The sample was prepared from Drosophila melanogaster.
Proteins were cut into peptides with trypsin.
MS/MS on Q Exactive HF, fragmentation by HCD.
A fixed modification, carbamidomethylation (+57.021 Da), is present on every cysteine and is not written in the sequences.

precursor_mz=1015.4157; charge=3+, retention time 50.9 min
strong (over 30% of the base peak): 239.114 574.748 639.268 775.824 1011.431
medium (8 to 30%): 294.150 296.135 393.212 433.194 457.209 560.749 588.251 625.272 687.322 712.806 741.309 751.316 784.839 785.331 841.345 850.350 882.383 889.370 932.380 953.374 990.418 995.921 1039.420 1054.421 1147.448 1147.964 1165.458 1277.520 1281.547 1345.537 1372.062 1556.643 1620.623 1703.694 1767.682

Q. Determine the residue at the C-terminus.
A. It is lysine (K).

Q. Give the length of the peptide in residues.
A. The peptide has 25 residues.

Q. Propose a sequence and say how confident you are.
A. THGHGQTYEHEFGSMYQTSDYMYM[Oxidation]K
Reliability: confident, 98%

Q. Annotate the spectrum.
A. y2 294.150, y3 457.209, y4 588.251, y5 751.316, y7 953.374, y8 1054.421, y10 1345.537, y13 1620.623, y14 1767.682, b2 239.114, b3 296.135, b4 433.194, b8 882.383, b9 1011.431, b10^2 574.748, b11 1277.520, b11^2 639.268, b12^2 712.806, b13^2 741.309, b14^2 784.839, b15^2 850.350, b17^2 995.921, b20^2 1147.448, y3-CH4SO 393.212, y7-CH4SO 889.370, y8-CH4SO 990.418, y9-NH3 1165.458, y10-CH4SO 1281.547, y13-CH4SO 1556.643, b14-H2O^2 775.824, b15-H2O^2 841.345

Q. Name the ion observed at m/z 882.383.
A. At m/z 882.383 the ion is b8, which denotes the first 8 residues (THGHGQTY), charge 1+.

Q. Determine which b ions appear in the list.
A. b2, b3, b4, b8, b9, b10, b11, b12, b13, b14, b15, b17 and b20.

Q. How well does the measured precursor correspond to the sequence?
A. The calculated m/z equals 1015.4143; accordingly, the error equals +1.4 ppm.